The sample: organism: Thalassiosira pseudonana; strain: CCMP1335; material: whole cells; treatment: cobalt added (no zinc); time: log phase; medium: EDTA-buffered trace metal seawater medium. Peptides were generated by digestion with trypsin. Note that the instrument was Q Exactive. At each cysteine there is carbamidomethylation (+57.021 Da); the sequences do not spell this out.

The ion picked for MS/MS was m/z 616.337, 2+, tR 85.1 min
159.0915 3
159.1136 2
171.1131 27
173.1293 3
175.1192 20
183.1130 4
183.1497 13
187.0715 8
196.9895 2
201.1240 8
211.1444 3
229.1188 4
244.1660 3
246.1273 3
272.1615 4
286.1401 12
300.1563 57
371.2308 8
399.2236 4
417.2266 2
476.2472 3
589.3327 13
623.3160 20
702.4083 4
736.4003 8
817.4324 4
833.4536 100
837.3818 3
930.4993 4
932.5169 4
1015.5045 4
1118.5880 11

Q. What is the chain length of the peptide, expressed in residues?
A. 11 residues.

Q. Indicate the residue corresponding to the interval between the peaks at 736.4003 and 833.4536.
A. A gap of 97.0533 fits proline (P), residue mass 97.0528.

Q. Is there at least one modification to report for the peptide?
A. Nope.

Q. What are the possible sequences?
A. IGEVPISFVDR
ID confidence: 98%

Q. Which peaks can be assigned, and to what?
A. {"b2": 171.11, "int IS-CO": 173.13, "y1": 175.12, "int IS-H2O": 183.11, "int PI-CO": 183.15, "int GE": 187.07, "int IS": 201.12, "int PI": 211.14, "int EV": 229.12, "a3": 272.16, "int GEV": 286.14, "b3": 300.16, "a4": 371.23, "b4": 399.22, "y7^2": 417.23, "y5": 623.32, "y6": 736.40, "y7": 833.45, "y8": 932.52, "y10": 1118.59}

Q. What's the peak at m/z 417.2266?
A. For m/z 417.2266, the assignment is y7^2: the last 7 residues (PISFVDR), charge 2+.

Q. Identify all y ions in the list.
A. y1, y5, y6, y7, y8 and y10.

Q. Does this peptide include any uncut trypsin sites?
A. No.